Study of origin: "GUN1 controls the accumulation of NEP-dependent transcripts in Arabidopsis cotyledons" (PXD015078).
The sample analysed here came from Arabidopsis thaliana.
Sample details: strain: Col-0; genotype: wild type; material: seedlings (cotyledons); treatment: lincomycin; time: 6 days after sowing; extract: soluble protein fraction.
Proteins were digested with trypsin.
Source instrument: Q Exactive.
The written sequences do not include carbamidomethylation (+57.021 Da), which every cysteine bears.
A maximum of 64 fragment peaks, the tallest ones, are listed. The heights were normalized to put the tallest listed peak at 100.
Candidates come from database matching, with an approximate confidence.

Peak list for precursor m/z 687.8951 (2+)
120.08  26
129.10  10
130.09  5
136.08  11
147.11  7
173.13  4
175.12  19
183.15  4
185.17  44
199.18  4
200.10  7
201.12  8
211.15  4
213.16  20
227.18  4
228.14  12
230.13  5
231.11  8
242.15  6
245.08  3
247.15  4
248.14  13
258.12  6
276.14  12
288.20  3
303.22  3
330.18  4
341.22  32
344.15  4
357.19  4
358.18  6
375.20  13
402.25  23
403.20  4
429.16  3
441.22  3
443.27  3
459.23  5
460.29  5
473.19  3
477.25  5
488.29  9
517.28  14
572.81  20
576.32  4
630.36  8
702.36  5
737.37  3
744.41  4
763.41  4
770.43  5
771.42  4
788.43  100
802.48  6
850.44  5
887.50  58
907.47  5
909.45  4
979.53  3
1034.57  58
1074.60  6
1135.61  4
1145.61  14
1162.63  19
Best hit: LVQFVTGIDNIR
Match probability: 99%
Calculated mass: 1373.7667 Da; Precursor mass error: +6.5 ppm; Backbone bonds with an ion: 9 of 11; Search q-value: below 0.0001
Ion assignments: 120.08 [imm. F]; 173.13 [int. VT-28]; 175.12 [y1]; 185.17 [a2]; 201.12 [int. VT]; 213.16 [b2]; 228.14 [int. VQ]; 247.15 [int. FV]; 248.14 [int. QF-28]; 276.14 [int. QF]; 288.20 [y2]; 341.22 [b3]; 375.20 [int. VQF]; 402.25 [y3]; 460.29 [a4]; 488.29 [b4]; 517.28 [y4]; 572.81 [y10-18^2]; 630.36 [y5]; 788.43 [y7]; 887.50 [y8]; 1034.57 [y9]; 1145.61 [y10-17]; 1162.63 [y10]